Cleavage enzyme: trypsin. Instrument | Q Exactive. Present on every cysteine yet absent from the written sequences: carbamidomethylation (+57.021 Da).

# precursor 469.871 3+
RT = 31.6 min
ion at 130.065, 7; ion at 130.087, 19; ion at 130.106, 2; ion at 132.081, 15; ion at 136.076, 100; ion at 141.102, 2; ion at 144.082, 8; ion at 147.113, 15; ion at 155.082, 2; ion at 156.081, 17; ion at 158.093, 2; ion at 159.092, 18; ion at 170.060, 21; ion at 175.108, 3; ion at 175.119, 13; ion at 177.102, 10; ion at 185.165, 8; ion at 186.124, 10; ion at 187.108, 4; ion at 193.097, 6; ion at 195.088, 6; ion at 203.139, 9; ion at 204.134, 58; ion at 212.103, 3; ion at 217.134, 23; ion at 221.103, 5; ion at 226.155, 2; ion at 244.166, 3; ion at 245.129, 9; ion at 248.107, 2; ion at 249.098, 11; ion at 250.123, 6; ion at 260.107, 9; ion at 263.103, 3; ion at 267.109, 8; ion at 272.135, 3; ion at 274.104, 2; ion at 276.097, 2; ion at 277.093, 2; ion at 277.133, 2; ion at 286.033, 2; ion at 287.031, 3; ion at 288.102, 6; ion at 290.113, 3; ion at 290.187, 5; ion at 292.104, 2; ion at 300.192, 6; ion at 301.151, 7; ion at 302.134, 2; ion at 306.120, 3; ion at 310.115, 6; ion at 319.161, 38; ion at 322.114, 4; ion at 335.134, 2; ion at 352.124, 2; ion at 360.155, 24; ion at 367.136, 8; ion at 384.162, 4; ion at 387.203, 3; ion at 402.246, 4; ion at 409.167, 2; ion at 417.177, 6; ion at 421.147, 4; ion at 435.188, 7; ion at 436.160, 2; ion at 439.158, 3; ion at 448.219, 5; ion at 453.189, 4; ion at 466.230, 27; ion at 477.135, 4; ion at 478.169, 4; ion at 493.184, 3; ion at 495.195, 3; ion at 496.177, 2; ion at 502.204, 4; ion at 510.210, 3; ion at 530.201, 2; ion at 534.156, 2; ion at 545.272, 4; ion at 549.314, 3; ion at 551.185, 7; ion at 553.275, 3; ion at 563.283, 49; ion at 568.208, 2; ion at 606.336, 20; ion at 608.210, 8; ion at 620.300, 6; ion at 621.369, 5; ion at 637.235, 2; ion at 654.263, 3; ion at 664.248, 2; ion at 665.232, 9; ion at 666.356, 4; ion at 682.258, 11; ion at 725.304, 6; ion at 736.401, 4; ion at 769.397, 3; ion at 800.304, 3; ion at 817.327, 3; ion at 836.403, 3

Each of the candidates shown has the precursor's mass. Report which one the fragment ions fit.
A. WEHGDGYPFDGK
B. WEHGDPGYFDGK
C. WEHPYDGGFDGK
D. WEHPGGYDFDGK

Answer: A
b and y ion matches: 8 for A, 6 for B, 5 for C and 5 for D.

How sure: 0.99
Ion assignments: y1-17 = 130.087, imm Y = 136.076, y1 = 147.113, imm W = 159.092, y2-18 = 186.124, y2-17 = 187.108, int HG = 195.088, y2 = 204.134, int PF-28 = 217.134, int PF = 245.129, int EH-18 = 249.098, int FD = 263.103, int EH = 267.109, y3-18 = 301.151, y3-17 = 302.134, int HGD = 310.115, y3 = 319.161, int PFD = 360.155, int HGDG = 367.136, int PFDG = 417.177, int EHGD = 439.158, y4-18 = 448.219, b3 = 453.189, y4 = 466.230, b4 = 510.210, y5-18 = 545.272, y5 = 563.283, a6 = 654.263, b6-18 = 664.248, b6 = 682.258